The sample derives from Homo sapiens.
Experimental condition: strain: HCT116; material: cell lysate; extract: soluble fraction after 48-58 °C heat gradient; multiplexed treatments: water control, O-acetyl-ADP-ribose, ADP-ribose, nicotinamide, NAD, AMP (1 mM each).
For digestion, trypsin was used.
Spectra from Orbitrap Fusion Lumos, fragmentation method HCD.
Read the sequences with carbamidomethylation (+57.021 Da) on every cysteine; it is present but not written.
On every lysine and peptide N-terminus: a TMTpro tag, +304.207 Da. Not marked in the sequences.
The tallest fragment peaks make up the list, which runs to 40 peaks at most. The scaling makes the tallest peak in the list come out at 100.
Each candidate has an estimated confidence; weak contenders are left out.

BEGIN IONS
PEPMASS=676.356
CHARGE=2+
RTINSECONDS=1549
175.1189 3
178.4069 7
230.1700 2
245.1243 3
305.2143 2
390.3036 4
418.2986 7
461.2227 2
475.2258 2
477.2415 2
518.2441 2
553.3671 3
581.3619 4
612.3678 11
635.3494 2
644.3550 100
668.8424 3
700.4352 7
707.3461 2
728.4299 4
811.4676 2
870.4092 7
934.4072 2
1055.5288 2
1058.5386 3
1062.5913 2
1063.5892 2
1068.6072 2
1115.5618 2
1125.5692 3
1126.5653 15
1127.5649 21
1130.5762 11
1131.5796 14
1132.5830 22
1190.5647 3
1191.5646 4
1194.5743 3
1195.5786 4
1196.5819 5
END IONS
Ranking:
* IYFM[+15.9949]AGSSR (confidence 90%)
Modifications: oxidation on M4
Formula: C54[13C]7H95N13[15N]2O17S
Matched intensity: 51%
Cleavages seen: 5 of 8
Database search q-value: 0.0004
Protein's organism: Homo sapiens
Neutral mass: 1350.697 Da
Fragment annotation:
  175.1189 y1
  245.1243 y2-NH3
  305.2143 intact tag
  390.3036 a1
  418.2986 b1
  477.2415 y5
  553.3671 a2
  581.3619 b2
  644.3550 precursor-CH4SO^2
  700.4352 a3
  707.3461 y7-CH4SO
  728.4299 b3
  811.4676 b4-CH4SO
  870.4092 y8-CH4SO
  934.4072 y8